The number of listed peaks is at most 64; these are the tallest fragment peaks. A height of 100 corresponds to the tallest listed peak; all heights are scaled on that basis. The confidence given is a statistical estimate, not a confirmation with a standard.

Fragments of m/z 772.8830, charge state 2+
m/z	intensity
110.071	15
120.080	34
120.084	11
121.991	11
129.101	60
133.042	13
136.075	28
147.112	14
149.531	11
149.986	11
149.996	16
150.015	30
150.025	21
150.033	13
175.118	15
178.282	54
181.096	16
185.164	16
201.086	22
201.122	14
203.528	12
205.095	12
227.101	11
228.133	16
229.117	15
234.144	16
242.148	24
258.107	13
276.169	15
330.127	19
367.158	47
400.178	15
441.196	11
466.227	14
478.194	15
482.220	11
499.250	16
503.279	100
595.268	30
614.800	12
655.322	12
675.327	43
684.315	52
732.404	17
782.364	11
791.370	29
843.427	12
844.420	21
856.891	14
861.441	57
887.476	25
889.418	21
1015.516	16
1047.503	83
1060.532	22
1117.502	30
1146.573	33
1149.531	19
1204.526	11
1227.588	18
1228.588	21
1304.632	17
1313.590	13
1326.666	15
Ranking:
1) KQSLFQEPGPDVEA, probability 90%
Theoretical neutral mass: 1543.7518 Da
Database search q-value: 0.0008
Explained peaks: 684.315 (y7); 732.404 (b6); 861.441 (b7); 1015.516 (b9); 1227.588 (b11); 1326.666 (b12); 201.086 (y2-H2O); 843.427 (b7-H2O); 844.420 (b7-NH3); 499.250 (b9-H2O++); 655.322 (b12-NH3++); 120.080 (immonium F); 1228.588 (b11 isotope)

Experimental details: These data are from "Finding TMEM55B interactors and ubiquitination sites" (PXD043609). In terms of species, the sample is from Homo sapiens. The study asks how the lysosomal protein TMEM55B coordinates cellular responses to oxidative stress. GFP-tagged TMEM55B (wild type or the PPXY-motif mutant P66A) was immunoprecipitated from U2OS cells treated with or without sodium arsenite, and the interactors and ubiquitination sites of TMEM55B were identified by mass spectrometry. The sample: strain: U2OS; material: cells; genotype: overexpression of TMEM55B-GFP; extract: GFP immunoprecipitation, gel bands. Protease used: trypsin. The measurements used Orbitrap Fusion Lumos as the mass spectrometer and HCD for fragmentation.